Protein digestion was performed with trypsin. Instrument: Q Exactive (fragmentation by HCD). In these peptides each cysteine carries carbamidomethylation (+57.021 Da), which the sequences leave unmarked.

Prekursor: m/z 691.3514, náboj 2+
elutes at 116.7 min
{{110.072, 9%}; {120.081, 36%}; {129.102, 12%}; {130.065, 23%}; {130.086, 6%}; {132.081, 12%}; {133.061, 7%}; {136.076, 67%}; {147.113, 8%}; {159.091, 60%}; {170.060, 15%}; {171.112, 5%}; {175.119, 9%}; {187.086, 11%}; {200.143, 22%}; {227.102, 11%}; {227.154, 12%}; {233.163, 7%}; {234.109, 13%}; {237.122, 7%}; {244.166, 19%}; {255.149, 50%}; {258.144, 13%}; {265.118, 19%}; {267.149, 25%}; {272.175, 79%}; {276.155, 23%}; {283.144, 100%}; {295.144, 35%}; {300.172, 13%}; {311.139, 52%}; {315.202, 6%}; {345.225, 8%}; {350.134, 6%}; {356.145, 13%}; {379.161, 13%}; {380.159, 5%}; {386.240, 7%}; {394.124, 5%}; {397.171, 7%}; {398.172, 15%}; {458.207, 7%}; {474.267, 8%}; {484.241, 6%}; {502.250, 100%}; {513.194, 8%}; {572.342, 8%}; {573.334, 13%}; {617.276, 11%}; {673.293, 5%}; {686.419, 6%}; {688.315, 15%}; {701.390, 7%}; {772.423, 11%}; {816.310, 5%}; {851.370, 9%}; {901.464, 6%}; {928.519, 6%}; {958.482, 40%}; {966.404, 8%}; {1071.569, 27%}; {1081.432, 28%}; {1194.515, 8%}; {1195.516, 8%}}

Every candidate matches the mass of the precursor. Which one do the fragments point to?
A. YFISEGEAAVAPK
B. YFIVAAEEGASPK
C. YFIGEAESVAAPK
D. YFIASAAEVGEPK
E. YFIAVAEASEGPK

Candidate C, YFIGEAESVAAPK. Tally of matched b and y ions: 6 for A, 5 for B, 11 for C, 5 for D and 5 for E.

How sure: confident, 99%
Assigned peaks: 147.113 [y1 +K], 244.166 [y2 +P], 315.202 [y3 +A], 386.240 [y4 +A], 572.342 [y6 +SV], 701.390 [y7 +E], 772.423 [y8 +A], 901.464 [y9 +E], 958.482 [y10 +G], 1071.569 [y11 +I], 311.139 [b2 +YF], 129.102 [y1-18], 130.086 [y1-17], 283.144 [a2], 258.144 [internal SVA], 120.081 [immonium F], 136.076 [immonium Y]
Probable co-eluting peptide: WLDDYADPEEK, 2+, precursor 690.80. Ions: 276.155 [y2], 300.172 [b2], 502.250 [y4], 617.276 [y5], 688.315 [y6], 966.404 [y8], 1081.432 [y9], 1194.515 [y10]